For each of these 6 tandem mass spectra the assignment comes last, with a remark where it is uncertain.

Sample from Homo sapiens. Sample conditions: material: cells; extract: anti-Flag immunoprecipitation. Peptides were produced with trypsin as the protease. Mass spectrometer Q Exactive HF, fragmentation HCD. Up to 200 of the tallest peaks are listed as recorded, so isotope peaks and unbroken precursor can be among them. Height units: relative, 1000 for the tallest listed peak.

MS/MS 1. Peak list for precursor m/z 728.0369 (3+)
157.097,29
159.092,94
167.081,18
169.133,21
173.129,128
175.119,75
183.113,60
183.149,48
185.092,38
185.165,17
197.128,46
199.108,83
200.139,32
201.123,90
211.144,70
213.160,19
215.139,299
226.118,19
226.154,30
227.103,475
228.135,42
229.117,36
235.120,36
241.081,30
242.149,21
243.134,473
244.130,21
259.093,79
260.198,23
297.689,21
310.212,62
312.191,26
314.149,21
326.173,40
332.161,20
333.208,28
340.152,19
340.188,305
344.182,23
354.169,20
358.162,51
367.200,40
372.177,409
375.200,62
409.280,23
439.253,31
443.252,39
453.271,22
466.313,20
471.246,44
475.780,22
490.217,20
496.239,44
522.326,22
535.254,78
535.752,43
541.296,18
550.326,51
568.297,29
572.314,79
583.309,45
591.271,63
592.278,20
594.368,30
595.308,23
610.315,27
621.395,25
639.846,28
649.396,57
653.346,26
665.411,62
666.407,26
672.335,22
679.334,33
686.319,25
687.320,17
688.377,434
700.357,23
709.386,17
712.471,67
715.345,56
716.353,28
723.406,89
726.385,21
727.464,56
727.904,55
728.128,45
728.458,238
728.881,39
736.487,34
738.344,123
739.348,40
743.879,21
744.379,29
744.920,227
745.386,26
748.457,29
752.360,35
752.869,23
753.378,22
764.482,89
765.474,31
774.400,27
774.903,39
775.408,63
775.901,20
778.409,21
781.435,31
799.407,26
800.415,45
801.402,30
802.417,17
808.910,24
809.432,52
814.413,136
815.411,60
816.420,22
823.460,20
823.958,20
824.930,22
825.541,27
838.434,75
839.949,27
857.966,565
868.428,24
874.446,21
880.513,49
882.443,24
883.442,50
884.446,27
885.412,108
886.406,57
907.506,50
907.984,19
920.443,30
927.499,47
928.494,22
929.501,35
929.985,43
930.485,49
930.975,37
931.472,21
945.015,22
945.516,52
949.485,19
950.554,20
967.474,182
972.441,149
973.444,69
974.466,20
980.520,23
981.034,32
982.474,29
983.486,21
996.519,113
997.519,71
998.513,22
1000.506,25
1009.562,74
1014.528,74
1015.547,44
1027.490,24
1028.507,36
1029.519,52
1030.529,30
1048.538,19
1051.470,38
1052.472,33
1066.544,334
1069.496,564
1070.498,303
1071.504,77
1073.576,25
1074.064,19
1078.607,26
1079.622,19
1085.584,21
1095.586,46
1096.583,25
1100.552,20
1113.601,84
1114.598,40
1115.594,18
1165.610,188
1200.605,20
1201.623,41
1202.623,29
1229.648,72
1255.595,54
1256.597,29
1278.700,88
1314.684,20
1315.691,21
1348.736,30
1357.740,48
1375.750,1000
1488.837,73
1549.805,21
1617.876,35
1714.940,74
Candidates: unknown

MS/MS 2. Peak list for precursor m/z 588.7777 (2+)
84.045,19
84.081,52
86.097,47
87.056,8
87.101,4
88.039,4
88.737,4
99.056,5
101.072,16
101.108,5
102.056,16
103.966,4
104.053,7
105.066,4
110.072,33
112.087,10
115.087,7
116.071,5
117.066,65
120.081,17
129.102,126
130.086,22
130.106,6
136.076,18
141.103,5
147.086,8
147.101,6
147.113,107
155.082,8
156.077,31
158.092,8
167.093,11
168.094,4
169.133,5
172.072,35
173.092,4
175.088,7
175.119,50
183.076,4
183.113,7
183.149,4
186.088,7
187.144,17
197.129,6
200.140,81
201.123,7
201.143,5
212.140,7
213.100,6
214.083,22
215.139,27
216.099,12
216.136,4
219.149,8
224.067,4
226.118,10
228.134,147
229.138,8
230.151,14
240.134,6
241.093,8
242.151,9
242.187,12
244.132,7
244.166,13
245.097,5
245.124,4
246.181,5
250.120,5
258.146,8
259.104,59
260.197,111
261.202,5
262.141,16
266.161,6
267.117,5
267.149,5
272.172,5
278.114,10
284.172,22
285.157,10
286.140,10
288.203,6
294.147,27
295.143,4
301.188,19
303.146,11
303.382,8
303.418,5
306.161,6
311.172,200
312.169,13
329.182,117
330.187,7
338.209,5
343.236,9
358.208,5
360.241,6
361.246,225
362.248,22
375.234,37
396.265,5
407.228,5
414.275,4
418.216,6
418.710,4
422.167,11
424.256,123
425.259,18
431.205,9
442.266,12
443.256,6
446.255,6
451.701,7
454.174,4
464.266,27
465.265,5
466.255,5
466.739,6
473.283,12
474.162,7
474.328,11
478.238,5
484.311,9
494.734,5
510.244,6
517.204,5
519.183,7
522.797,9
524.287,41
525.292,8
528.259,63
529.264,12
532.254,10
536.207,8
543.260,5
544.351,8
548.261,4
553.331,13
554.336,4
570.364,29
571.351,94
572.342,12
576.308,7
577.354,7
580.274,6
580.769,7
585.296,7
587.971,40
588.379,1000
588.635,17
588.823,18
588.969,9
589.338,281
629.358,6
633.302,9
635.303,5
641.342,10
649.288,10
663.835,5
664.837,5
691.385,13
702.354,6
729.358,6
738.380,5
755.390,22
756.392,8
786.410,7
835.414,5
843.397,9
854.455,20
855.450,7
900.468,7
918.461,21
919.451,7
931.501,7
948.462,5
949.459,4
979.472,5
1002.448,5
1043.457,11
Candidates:
1. (cam)-SNYNLPM(ox)HK 70%
Peak annotations: 84.081 [immonium K-NH3], 86.097 [immonium L/I], 87.056 [immonium N], 87.101 [immonium L/I M+1], 101.108 [immonium K], 104.053 [immonium M], 110.072 [immonium H], 117.066 [a1], 129.102 [y1-H2O], 130.086 [y1-NH3], 130.106 [y1-H2O M+1], 136.076 [immonium Y], 147.113 [y1], 241.093 [b2-H2O], 259.104 [b2], 266.161 [y2-H2O], 267.149 [y2-NH3], 284.172 [y2], 422.167 [b3], 431.205 [y3], 519.183 [b4-NH3], 528.259 [y4], 529.264 [y4 M+1], 536.207 [b4], 580.274 [precursor-NH3(2+)], 641.342 [y5], 649.288 [b5], 691.385 [y6-CH4SO], 755.390 [y6], 756.392 [y6 M+1], 854.455 [y7-CH4SO], 855.450 [y7-CH4SO M+1], 918.461 [y7]

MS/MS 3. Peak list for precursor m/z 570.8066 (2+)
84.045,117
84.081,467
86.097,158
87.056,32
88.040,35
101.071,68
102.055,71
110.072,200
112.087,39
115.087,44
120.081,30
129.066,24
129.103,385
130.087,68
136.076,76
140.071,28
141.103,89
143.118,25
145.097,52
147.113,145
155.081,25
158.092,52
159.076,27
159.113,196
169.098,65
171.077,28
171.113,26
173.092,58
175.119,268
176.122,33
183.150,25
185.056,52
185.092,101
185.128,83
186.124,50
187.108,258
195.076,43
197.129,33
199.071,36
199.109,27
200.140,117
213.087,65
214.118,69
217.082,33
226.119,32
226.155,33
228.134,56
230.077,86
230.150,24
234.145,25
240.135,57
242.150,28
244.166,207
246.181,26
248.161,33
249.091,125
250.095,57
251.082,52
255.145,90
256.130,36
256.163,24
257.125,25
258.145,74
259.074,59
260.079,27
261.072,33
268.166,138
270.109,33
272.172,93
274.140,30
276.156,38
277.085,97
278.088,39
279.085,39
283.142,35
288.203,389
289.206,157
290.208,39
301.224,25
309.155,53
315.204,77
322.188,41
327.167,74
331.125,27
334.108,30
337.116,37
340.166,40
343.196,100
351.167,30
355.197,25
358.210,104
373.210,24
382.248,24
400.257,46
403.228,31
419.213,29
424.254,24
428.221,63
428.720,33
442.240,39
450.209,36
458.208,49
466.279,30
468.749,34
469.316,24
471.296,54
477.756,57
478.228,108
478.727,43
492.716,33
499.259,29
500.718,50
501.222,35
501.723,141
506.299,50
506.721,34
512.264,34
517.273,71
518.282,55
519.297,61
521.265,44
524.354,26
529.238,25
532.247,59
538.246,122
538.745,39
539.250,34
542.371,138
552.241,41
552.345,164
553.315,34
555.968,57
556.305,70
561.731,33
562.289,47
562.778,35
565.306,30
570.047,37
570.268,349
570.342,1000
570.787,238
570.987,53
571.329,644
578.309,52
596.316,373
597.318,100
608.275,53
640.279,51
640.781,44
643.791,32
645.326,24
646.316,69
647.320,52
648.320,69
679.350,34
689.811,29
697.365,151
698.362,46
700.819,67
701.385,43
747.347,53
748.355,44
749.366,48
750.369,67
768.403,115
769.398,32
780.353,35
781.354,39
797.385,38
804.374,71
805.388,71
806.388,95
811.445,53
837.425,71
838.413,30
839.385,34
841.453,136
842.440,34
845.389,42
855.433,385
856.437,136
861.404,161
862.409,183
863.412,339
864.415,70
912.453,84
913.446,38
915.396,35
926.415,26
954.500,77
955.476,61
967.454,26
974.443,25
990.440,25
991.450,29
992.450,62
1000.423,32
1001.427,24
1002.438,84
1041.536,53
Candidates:
1. VSVSATPGH(cam)TK 70%
Peak annotations: 84.081 [immonium K-NH3], 110.072 [immonium H], 129.103 [y1-H2O], 130.087 [y1-NH3], 147.113 [y1], 159.113 [a2], 169.098 [b2-H2O], 187.108 [b2], 230.150 [y2-H2O], 240.135 [int VSA-H2O], 248.161 [y2], 256.130 [int TPG], 258.145 [int VSA], 268.166 [b3-H2O], 274.140 [int SVS], 327.167 [int ATPG], 355.197 [b4-H2O], 373.210 [b4], 419.213 [y8-H2O(2+)], 428.221 [y8(2+)], 428.720 [y8(2+) M+1], 442.240 [y3], 450.209 [int TPGH(cam)], 468.749 [y9-H2O(2+)], 477.756 [y9(2+)], 499.259 [y4], 512.264 [y10-H2O(2+)], 521.265 [y10(2+)], 562.289 [precursor-NH3(2+)], 578.309 [y5-H2O], 596.316 [y5], 597.318 [y5 M+1], 679.350 [y6-H2O], 697.365 [y6], 698.362 [y6 M+1], 768.403 [y7], 837.425 [y8-H2O], 838.413 [y8-NH3], 855.433 [y8], 856.437 [y8 M+1], 954.500 [y9], 1041.536 [y10]

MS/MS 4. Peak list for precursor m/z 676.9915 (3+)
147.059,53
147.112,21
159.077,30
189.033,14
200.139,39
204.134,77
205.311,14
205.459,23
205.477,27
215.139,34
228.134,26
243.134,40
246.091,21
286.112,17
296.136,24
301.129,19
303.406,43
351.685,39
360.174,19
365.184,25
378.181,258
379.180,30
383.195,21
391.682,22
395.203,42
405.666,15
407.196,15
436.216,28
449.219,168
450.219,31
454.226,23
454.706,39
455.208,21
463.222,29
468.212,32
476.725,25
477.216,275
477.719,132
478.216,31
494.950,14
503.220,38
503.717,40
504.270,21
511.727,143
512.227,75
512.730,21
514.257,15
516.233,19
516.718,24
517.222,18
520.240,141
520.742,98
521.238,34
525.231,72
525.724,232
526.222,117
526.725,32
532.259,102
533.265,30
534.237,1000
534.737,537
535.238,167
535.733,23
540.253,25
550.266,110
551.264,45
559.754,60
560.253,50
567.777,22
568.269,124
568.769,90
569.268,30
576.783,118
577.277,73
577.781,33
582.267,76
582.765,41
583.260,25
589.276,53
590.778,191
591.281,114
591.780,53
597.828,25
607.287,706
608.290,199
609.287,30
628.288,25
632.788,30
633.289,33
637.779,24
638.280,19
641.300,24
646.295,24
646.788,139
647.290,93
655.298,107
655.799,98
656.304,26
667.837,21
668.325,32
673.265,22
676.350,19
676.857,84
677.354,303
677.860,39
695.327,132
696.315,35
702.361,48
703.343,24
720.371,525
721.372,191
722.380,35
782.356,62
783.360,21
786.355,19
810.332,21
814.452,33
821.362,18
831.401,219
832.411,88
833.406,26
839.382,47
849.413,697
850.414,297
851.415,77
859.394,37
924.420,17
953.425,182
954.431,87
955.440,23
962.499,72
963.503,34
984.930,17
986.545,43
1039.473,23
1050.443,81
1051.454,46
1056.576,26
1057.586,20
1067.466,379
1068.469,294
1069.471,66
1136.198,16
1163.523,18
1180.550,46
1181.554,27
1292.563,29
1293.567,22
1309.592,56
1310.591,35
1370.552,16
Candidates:
1. TGVHHYSGNNIELGTAC(pam)GK 90%
Formula: C85H133N27O29S
Order not shown by the fragments: T1-G2
Peak annotations: 147.112 [y1], 159.077 [b2], 200.139 [int NI-CO], 204.134 [y2], 215.139 [int IE-CO], 228.134 [int NI], 243.134 [int IE], 246.091 [int AC(pam)], 301.129 [int HY], 351.685 [y7-H2O(2+)], 378.181 [y3], 391.682 [b7(2+)], 395.203 [b4], 449.219 [y4], 450.219 [y4 M+1], 468.212 [b9-H2O(2+)], 477.216 [b9(2+)], 477.719 [b9(2+) M+1], 478.216 [b9(2+) M+2], 504.270 [a5], 514.257 [b5-H2O], 525.231 [b10-H2O(2+)], 525.724 [b10-NH3(2+)], 526.222 [b10-NH3(2+) M+1], 526.725 [b10-NH3(2+) M+2], 532.259 [b5], 533.265 [b5 M+1], 534.237 [b10(2+)], 534.737 [b10(2+) M+1], 535.238 [b10(2+) M+2], 550.266 [y5], 582.267 [b11-NH3(2+)], 582.765 [b11-NH3(2+) M+1], 589.276 [y6-H2O], 590.778 [b11(2+)], 591.281 [y16(3+)], 607.287 [y6], 608.290 [y6 M+1], 646.295 [b12-H2O(2+)], 646.788 [b12-NH3(2+)], 647.290 [b12-NH3(2+) M+1], 655.298 [b12(2+)], 655.799 [b12(2+) M+1], 656.304 [b12(2+) M+2], 695.327 [b6], 702.361 [y7-H2O], 703.343 [y7-NH3], 720.371 [y7], 721.372 [y7 M+1], 722.380 [y7 M+2], 782.356 [b7], 783.360 [b7 M+1], 821.362 [b8-H2O], 831.401 [y8-H2O], 832.411 [y8-H2O M+1], 839.382 [b8], 849.413 [y8], 850.414 [y8 M+1], 851.415 [y8 M+2], 953.425 [b9], 954.431 [b9 M+1], 955.440 [b9 M+2], 962.499 [y9], 963.503 [y9 M+1], 1039.473 [a10], 1050.443 [b10-NH3], 1051.454 [b10-NH3 M+1], 1067.466 [b10], 1068.469 [b10 M+1], 1069.471 [b10 M+2], 1163.523 [b11-NH3], 1180.550 [b11], 1181.554 [b11 M+1], 1292.563 [b12-NH3], 1293.567 [b12-NH3 M+1], 1309.592 [b12], 1310.591 [b12 M+1]

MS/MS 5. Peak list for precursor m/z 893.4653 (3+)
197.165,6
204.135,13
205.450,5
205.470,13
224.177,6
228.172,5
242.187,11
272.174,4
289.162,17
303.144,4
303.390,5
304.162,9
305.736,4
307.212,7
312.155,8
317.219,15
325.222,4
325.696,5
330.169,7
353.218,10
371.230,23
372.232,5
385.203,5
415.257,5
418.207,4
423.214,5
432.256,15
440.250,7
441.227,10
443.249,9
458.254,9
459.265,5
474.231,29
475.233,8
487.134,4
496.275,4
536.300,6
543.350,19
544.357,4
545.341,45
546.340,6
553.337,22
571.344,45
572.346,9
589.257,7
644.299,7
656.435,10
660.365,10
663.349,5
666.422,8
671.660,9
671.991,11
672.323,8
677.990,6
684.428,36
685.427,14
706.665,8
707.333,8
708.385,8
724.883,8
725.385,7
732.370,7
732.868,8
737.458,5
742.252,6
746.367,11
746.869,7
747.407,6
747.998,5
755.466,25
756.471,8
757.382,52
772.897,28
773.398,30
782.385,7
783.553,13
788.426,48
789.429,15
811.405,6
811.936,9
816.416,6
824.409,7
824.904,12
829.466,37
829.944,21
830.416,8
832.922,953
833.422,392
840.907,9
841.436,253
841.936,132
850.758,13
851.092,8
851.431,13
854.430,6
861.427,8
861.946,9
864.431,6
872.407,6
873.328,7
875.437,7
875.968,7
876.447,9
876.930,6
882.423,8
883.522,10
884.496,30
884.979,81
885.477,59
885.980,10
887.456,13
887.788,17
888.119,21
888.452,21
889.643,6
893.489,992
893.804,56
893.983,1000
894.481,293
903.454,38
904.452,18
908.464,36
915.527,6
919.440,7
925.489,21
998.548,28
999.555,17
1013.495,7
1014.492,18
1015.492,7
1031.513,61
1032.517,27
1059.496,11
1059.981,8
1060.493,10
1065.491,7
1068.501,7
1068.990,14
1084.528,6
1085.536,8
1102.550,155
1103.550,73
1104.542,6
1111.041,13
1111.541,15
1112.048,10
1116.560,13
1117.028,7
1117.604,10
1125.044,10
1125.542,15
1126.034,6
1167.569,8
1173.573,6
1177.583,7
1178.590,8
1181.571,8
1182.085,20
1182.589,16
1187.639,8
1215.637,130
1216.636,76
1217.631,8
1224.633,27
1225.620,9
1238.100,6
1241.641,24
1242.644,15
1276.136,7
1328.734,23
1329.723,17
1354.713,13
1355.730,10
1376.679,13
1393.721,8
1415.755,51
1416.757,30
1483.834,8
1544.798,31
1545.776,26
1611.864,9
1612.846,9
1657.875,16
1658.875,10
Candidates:
1. KPVGEVHSQFSTGHANSPC(pam)TIIIGK 30%
Peak annotations: 204.135 [y2], 307.212 [b3-H2O], 317.219 [y3], 325.222 [b3], 746.367 [b14(2+)], 746.869 [b14(2+) M+1], 747.407 [b7], 772.897 [b15-H2O(2+)], 773.398 [b15-H2O(2+) M+1], 882.423 [b17(2+)], 887.456 [precursor-H2O(3+)], 887.788 [precursor-H2O(3+) M+1], 888.119 [precursor-H2O(3+) M+2], 888.452 [precursor-H2O(3+) M+3], 915.527 [y8], 1059.496 [b20-H2O(2+)], 1059.981 [b20-NH3(2+)], 1068.501 [b20(2+)], 1084.528 [y20(2+)], 1125.044 [b21(2+)], 1125.542 [b21(2+) M+1], 1126.034 [b21(2+) M+2], 1177.583 [y22(2+)], 1178.590 [b11-H2O], 1181.571 [b22(2+)], 1187.639 [y11]

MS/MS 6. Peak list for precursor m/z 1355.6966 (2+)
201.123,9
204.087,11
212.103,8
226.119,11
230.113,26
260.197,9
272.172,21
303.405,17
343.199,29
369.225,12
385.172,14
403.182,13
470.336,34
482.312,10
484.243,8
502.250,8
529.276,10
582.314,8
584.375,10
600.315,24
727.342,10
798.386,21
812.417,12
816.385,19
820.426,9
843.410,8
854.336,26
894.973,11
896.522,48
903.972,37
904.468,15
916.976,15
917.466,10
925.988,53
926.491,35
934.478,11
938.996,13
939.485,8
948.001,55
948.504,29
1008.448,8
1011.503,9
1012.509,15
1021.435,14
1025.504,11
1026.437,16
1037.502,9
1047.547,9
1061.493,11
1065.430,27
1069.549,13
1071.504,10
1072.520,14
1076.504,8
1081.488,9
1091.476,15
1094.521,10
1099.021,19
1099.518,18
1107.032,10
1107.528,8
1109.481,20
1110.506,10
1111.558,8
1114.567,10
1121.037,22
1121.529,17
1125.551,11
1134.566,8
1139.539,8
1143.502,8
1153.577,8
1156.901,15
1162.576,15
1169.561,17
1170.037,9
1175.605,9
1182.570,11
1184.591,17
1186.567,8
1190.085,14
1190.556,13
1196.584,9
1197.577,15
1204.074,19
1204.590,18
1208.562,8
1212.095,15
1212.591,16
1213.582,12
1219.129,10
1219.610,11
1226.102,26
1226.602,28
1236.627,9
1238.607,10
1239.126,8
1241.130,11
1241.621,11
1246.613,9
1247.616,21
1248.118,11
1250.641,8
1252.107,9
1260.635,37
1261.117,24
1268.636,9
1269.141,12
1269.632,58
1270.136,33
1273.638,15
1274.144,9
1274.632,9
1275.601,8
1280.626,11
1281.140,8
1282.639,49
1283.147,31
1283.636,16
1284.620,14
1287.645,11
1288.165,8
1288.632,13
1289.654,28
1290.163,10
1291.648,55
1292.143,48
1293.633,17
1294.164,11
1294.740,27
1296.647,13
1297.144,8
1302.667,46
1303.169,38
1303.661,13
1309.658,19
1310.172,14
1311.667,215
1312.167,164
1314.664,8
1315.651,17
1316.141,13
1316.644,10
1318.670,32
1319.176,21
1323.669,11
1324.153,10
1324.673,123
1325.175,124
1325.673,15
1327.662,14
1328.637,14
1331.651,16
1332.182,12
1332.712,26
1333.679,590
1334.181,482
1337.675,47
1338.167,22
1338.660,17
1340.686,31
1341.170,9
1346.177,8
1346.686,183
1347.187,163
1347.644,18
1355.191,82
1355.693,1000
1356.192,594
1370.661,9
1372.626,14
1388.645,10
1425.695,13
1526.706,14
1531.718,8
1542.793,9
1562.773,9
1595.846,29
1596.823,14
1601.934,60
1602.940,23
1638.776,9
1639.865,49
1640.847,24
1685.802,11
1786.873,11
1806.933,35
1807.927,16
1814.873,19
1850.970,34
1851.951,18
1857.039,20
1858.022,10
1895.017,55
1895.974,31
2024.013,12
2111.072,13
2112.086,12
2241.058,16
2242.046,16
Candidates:
1. TQLWASEPGTPPLPTSLPSQNPILK plus a potassium ion in place of a proton (+37.956 Da), site not determined 40%
Peak annotations: 212.103 [b2-H2O], 230.113 [b2], 260.197 [y2], 343.199 [b3], 470.336 [y4], 529.276 [b4], 582.314 [b5-H2O], 584.375 [y5], 600.315 [b5], 854.336 [b7], 896.522 [y8], 1012.509 [y19(2+)], 1047.547 [y20-NH3(2+)], 1091.476 [b10-H2O], 1109.481 [b10], 1175.605 [y22-H2O(2+)], 1184.591 [y22(2+)], 1241.130 [y23(2+)], 1241.621 [y23(2+) M+1], 1294.740 [y12], 1296.647 [y24-NH3(2+)], 1297.144 [y24-NH3(2+) M+1], 1346.686 [precursor-H2O(2+)], 1347.187 [precursor-H2O(2+) M+1], 1355.693 [precursor(2+)], 1356.192 [precursor(2+) M+1], 1601.934 [y15], 1602.940 [y15 M+1], 1786.873 [a17], 1814.873 [b17], 1857.039 [y18], 2024.013 [y19], 2111.072 [y20], 2112.086 [y20 M+1], 2241.058 [b21], 2242.046 [b21 M+1]